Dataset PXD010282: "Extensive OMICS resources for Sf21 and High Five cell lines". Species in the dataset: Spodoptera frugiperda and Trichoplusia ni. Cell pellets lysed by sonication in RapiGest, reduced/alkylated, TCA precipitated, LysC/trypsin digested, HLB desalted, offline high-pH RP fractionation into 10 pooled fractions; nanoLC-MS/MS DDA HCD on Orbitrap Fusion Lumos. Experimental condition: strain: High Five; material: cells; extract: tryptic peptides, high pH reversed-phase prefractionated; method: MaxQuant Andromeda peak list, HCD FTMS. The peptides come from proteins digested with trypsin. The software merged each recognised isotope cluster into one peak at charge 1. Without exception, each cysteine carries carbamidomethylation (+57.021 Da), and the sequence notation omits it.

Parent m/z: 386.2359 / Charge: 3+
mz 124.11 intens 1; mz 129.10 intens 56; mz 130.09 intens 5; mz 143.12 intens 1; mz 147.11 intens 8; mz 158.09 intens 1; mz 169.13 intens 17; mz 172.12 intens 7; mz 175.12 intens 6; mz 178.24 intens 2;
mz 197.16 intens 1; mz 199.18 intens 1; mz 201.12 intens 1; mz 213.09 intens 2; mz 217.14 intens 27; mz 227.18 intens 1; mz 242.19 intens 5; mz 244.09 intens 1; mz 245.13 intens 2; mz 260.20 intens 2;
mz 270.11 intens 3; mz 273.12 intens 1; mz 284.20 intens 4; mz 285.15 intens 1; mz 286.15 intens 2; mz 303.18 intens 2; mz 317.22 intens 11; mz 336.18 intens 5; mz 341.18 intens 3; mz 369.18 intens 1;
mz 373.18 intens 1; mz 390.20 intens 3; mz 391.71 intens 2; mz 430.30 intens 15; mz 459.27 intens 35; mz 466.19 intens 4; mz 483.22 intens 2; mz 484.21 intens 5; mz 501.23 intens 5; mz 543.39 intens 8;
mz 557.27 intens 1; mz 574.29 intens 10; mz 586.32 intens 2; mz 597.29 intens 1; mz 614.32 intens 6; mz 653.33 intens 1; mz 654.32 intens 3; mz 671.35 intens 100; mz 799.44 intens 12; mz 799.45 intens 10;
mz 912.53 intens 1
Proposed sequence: KEDQILLGLK - confident, 99%
Modifications: none
Molecular formula: C52H93N13O16
Matched intensity: 32%
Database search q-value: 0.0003
Residues the ladder does not order: K1-D3
Peak identities: 147.11: y1+ +K | 260.20: y2+ +L | 317.22: y3+ +G | 430.30: y4+ +L | 543.39: y5+ +L | 373.18: b3+ +KED | 501.23: b4+ +Q | 614.32: b5+ +I | 129.10: y1-H2O+ | 130.09: y1-NH3+ | 242.19: y2-H2O+ | 483.22: b4-H2O+ | 484.21: b4-NH3+ | 597.29: b5-NH3+ | 586.32: a5+